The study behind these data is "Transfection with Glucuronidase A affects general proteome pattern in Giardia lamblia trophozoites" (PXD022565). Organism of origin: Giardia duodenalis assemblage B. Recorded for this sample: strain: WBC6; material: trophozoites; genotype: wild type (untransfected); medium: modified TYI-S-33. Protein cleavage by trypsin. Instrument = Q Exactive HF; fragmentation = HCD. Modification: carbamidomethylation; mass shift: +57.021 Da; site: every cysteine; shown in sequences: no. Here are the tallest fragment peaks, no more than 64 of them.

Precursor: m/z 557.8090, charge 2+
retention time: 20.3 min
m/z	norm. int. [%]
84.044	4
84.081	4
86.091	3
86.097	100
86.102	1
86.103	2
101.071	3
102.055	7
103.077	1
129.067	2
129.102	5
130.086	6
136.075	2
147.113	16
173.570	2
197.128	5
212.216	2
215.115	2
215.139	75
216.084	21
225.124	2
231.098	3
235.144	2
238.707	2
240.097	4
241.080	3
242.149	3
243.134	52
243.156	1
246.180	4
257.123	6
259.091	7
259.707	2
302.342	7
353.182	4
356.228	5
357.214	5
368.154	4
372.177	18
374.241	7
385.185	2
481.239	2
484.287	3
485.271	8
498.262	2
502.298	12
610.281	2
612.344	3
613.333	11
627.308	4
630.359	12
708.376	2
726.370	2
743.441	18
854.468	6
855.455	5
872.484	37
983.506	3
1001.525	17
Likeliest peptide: IEELQQQVK - 99%
Modifications: none
Monoisotopic mass: 1113.6030 Da
Error: +0.4 ppm
Backbone bonds with an ion: 8 of 8
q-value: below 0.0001
Observed mass: 1113.603 Da
Stretches of unproven order: none
Peak labels:
84.044 immonium E-18
84.081 immonium K-17
86.097 immonium L/I
101.071 immonium Q
102.055 immonium E
129.102 y_1-18
130.086 y_1-17
147.113 y_1
215.139 a_2
225.124 b_2-18
231.098 EE-28 internal
241.080 EE-18 internal
242.149 LQ internal
243.134 b_2
246.180 y_2
257.123 QQ internal
259.091 EE internal
356.228 y_3-18
357.214 y_3-17
372.177 b_3
374.241 y_3
385.185 QQQ internal
484.287 y_4-18
485.271 y_4-17
502.298 y_4
613.333 y_5-17
630.359 y_5
743.441 y_6
854.468 y_7-18
855.455 y_7-17
872.484 y_7
1001.525 y_8